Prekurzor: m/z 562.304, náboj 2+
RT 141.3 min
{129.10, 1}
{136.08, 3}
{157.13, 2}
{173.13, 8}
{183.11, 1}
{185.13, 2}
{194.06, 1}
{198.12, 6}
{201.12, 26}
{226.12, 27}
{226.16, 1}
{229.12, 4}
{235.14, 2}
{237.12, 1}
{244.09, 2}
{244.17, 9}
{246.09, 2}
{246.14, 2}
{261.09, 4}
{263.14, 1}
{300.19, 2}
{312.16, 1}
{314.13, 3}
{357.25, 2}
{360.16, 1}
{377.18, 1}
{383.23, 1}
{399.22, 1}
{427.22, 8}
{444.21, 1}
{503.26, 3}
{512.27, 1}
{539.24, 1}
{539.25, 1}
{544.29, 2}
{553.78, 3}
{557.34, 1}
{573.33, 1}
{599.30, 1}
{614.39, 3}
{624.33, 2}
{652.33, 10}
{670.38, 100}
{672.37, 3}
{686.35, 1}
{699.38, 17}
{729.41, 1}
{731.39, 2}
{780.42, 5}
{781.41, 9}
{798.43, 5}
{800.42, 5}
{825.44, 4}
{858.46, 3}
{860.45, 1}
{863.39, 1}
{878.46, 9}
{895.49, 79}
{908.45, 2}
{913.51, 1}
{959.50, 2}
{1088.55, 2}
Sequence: DLPQPSELPK
Confidence: 99%
Mods: none | Elemental formula: C50H82N12O17 | Backbone bonds with an ion: 6 of 9 | Taxon: Schaalia odontolytica | Residues the ladder does not order: D1-L2, S6-E7, P9-K10
Marked peaks: y2 = 244.17; y3 = 357.25; y5 = 573.33; y6 = 670.38; y7 = 798.43; y8 = 895.49; b2 = 229.12; y1-H2O = 129.10; y2-H2O = 226.16; y7-H2O = 780.42; y7-NH3 = 781.41; y8-NH3 = 878.46; a2 = 201.12; int PQ-CO = 198.12; int PQ = 226.12; int PSE = 314.13; int PSEL = 427.22; int PQPSE = 539.25; int PQPSEL = 652.33

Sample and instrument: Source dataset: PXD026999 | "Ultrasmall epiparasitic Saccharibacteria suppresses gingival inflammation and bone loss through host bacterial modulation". Species sampled: Schaalia odontolytica. The study asks how association with the ultrasmall epibiont Saccharibacteria (TM7) changes its host bacterium Schaalia odontolytica XH001 and its ability to induce periodontal inflammation. Cell wall proteomes of XH001 cultures with and without the TM7 epibiont (5 biological replicates each) were compared by nanoLC-MS/MS. Sample conditions: material: cell wall; medium: brain heart infusion (BHI) broth; time: 24 h growth; extract: mutanolysin-released cell wall proteins. Enzyme used for proteolysis: trypsin. Data were collected on Orbitrap Fusion.